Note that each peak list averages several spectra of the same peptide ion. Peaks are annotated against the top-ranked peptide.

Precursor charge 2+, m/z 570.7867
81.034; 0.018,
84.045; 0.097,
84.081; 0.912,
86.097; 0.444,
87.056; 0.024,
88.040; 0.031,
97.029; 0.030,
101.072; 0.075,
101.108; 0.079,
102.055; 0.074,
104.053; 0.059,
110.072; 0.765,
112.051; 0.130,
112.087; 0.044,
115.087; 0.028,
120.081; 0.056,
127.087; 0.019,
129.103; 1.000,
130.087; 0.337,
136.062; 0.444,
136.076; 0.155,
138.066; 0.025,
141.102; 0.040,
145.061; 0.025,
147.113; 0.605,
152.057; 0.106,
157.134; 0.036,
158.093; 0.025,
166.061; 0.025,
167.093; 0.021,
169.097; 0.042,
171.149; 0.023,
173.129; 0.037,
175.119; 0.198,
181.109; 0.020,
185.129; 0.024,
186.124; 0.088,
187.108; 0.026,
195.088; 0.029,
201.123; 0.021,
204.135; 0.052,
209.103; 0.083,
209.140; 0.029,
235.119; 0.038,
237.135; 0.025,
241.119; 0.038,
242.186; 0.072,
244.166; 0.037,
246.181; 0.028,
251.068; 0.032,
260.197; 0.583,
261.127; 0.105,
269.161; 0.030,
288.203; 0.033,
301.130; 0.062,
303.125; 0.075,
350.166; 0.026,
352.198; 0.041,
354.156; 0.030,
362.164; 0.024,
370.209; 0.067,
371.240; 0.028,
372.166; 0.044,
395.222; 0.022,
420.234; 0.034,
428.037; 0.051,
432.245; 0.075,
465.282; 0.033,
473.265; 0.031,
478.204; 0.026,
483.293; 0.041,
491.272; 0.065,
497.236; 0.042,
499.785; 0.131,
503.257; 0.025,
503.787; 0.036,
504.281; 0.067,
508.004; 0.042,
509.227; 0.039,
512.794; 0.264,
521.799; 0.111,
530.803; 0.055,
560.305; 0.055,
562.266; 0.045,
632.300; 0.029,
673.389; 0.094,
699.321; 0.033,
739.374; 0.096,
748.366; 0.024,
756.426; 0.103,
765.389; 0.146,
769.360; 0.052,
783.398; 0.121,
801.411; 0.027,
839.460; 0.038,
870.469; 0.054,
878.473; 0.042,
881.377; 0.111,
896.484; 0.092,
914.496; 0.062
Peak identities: 129.103 y1-H2O, 84.081 Imm-K-NH3, 147.113 y1, 260.197 y2, 86.097 Imm-L/I, 130.087 y1-NH3, 783.398 b8-H3PO4, 521.799 precursor-H3PO4^2, 881.377 b8, 756.426 y7-H3PO4, 84.045 Imm-Q-NH3, 673.389 y6, 896.484 b9-H3PO4, 186.124 b2, 101.108 a1, 101.072 Imm-Q, 432.245 y4, 242.186 y2-H2O, 370.209 b4-H3PO4, 914.496 y9-H3PO4, 560.305 y5, 169.097 b2-NH3, 483.293 b5-H3PO4, 88.040 Imm-D, 269.161 b3-H2O
Proposed sequence: KGTT(ph)LQGDLK
Certainty: 80%
Lower-ranked matches: KGT(ph)TLQGDLK (20%)
Protein match: Superoxide dismutase [Mn] (sodA, P00448)

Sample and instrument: Material from Escherichia coli was analysed. Fragmentation was done with HCD.